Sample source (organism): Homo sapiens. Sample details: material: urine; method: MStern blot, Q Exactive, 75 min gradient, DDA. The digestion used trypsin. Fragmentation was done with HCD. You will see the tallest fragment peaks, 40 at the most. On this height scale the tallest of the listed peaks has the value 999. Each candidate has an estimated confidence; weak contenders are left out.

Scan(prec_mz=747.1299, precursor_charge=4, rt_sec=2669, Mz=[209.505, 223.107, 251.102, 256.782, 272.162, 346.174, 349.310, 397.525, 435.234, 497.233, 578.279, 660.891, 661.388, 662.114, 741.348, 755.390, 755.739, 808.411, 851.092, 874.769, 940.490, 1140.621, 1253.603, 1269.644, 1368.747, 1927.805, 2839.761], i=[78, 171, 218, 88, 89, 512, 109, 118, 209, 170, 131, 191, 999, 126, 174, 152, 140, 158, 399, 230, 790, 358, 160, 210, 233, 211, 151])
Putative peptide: YSIAQC(cam)GGRVPGQSGVVESIGHPTLPYR
Match confidence: 90%
Modified residues: carbamidomethylation on C6; Chemical formula: C130H205N39O40S; Monoisotopic mass: 2984.4927 Da; Precursor error: -0.7 ppm; Share of listed intensity explained: 57%; Backbone bonds with an ion: 9 of 27; Protein match: Cubilin (CUBN, O60494); Precursor neutral mass: 2984.490 Da; Stretches of unproven order: Y1-S2, A4-Q5, C6-R9, V10-V16, S19-I20, G21-L25, P26-R28
Ion assignments:
mz,ion
223.11,a2
251.10,b2
272.16,internal SIA
346.17,b3-H2O
435.23,y3
497.23,b9²⁺
808.41,y23³⁺
851.09,b25³⁺
874.77,y25³⁺
940.49,y8
1140.62,y10
1269.64,y11
1368.75,y12